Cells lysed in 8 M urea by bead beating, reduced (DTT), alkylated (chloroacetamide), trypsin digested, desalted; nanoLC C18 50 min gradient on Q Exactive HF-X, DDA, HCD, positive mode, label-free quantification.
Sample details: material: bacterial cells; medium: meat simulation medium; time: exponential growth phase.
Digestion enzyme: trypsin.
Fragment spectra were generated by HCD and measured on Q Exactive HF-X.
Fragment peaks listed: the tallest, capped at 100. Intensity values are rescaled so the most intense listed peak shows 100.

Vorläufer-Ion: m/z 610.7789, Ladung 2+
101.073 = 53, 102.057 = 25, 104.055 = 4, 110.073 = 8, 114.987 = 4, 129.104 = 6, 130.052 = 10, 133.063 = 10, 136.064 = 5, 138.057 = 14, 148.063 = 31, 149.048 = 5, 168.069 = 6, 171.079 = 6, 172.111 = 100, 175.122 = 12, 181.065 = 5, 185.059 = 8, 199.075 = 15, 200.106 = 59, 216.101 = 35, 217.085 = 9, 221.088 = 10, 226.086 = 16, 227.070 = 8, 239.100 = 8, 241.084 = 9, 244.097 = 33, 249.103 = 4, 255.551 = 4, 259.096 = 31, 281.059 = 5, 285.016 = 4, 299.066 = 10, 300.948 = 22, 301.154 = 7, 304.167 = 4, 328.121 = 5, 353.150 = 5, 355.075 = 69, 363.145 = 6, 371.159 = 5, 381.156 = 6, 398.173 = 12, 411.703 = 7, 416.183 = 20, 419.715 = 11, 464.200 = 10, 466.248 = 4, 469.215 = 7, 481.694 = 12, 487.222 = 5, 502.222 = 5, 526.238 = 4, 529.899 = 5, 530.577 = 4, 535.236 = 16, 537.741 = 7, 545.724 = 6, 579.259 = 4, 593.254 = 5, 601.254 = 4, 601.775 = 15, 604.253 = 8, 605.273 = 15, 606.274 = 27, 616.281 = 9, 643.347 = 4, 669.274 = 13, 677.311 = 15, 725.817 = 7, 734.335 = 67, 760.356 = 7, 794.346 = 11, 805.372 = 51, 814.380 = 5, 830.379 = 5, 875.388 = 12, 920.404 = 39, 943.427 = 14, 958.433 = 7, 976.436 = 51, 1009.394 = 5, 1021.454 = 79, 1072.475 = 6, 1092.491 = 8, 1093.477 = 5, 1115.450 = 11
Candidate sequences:
  (+57.02)-AATDAGAAAC(+57.02)ER (prob. 85%)
  another sequence or form (prob. 15%)
Modifications: carbamidomethylation on the N-terminus and carbamidomethylation on C10
Mass error: +14.8 ppm
Share of listed intensity explained: 52%
Backbone bonds with an ion: 11 of 11
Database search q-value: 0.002
Source protein: BMC domain-containing protein (eutM, A0A1D2LKC2)
Species: Brochothrix thermosphacta
Observed mass: 1219.543 Da
Fragment matches:
101.073	a1
102.057	imm E
172.111	a2
175.122	y1
199.075	internal-TD-H2O
200.106	b2
217.085	internal-TD
244.097	internal-DAG
301.154	b3
304.167	y2
398.173	b4-H2O
416.183	b4
464.200	y3
469.215	b5-H2O
487.222	b5
502.222	y10-H2O++
526.238	b6-H2O
535.236	y4
537.741	y11-H2O++
601.775	precursor-H2O++
606.274	y5
677.311	y6
734.335	y7
805.372	y8
920.404	y9
1021.454	y10
1092.491	y11